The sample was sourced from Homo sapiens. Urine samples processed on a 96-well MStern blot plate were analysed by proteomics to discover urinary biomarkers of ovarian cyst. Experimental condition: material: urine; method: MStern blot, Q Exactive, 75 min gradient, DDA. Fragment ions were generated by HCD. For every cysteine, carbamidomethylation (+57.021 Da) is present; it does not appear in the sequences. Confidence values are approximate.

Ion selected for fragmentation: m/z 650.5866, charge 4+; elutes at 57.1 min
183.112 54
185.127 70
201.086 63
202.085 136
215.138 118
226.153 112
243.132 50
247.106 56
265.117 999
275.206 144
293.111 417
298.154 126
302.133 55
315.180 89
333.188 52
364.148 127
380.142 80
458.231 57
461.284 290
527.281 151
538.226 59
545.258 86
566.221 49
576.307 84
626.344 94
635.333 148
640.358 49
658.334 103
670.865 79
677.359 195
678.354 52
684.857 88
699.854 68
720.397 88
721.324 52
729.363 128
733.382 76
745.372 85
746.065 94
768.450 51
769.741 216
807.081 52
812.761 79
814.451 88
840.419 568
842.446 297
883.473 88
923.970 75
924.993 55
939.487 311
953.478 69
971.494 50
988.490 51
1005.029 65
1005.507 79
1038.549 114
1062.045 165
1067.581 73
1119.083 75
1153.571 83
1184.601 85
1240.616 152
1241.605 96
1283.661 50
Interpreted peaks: 275.206 y2+ +KK, 461.284 y3+ +W, 576.307 y4+ +D, 677.359 y5+ +T, 840.419 y6+ +Y, 939.487 y7+ +V, 1038.549 y8+ +V, 1153.571 y9+ +D, 1240.616 y10+ +S, 684.857 y11++ +K, 733.382 y12++ +P, 1062.045 y17++, 746.065 y18+++ +L, 769.741 y19+++ +A, 812.761 y20+++ +E, 293.111 b2+ +YE, 364.148 b3+ +A, 953.478 b16-NH3++, 265.117 a2+, 185.127 AL internal, 201.086 EA internal, 226.153 PK internal, 302.133 SDV internal, 315.180 WK internal, 380.142 YTD internal, 527.281 PKSDV internal, 566.221 YTDW internal, 626.344 PKSDVV internal
Candidate: YEALDCLRIPKSDVVYTDWKK
ID confidence: very strong
Modified residues: only the fixed ones; Chemical formula: C118H183N29O35S; Explained intensity: 63%; Cleavages seen: 15 of 20; Source protein: Alpha-1-acid glycoprotein 1 (ORM1, P02763); Observed mass: 2598.317 Da; Order taken from the database: D5-I9